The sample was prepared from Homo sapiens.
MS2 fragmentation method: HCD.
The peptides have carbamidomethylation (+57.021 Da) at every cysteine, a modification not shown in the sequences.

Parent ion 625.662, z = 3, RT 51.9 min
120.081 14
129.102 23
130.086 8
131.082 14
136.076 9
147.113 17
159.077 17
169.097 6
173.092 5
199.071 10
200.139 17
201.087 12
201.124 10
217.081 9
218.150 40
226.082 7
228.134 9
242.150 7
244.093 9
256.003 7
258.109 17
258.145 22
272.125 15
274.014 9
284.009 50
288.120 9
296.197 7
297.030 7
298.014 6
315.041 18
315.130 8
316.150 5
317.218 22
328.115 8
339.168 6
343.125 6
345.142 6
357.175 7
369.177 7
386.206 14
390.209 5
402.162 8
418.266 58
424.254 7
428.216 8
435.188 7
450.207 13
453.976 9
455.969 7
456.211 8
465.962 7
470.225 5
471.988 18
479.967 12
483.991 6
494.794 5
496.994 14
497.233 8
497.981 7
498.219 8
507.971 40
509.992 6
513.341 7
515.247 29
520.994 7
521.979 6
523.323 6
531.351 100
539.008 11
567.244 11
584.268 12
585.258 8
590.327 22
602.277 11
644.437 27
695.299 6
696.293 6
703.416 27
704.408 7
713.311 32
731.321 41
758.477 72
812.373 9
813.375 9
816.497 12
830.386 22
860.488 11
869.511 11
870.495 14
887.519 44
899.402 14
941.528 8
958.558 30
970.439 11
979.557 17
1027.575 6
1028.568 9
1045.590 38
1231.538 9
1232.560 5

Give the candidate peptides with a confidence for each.
1. SGLQESEVSAENILTVAK (confidence 99%)

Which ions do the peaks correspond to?
147.113 = y1+ | 218.150 = y2+ | 317.218 = y3+ | 418.266 = y4+ | 531.351 = y5+ | 644.437 = y6+ | 758.477 = y7+ | 887.519 = y8+ | 958.558 = y9+ | 1045.590 = y10+ | 258.145 = b3+ | 386.206 = b4+ | 515.247 = b5+ | 602.277 = b6+ | 731.321 = b7+ | 830.386 = b8+ | 1231.538 = b12+ | 129.102 = y1-H2O+ | 130.086 = y1-NH3+ | 200.139 = y2-H2O+ | 201.124 = y2-NH3+ | 513.341 = y5-H2O+ | 869.511 = y8-H2O+ | 870.495 = y8-NH3+ | 941.528 = y9-NH3+ | 1027.575 = y10-H2O+ | 1028.568 = y10-NH3+ | 369.177 = b4-NH3+ | 497.233 = b5-H2O+ | 498.219 = b5-NH3+ | 584.268 = b6-H2O+ | 585.258 = b6-NH3+ | 713.311 = b7-H2O+ | 812.373 = b8-H2O+ | 131.082 = int SA-CO | 159.077 = int SA | 173.092 = int AE-CO | 199.071 = int ES-H2O | 201.087 = int AE | 217.081 = int ES | 226.082 = int EN-H2O | 228.134 = int NI | 242.150 = int LQ | 244.093 = int EN | 258.109 = int QE | 288.120 = int SAE | 315.130 = int AEN | 316.150 = int SEV | 339.168 = int ENI-H2O | 345.142 = int QES | 357.175 = int ENI | 402.162 = int SAEN | 428.216 = int GLQE | 813.375 = b8-H2O+ isotope

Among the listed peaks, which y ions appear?
y1, y2, y3, y4, y5, y6, y7, y8, y9 and y10.

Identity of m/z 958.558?
Assignment for m/z 958.558: y9+, i.e. the last 9 residues (AENILTVAK), charge 1+.

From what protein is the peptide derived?
WASH complex subunit 3 (WASHC3, Q9Y3C0), residues 115 to 132.

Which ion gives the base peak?
m/z 531.351, ion y5+, the last 5 residues (LTVAK), charge 1+.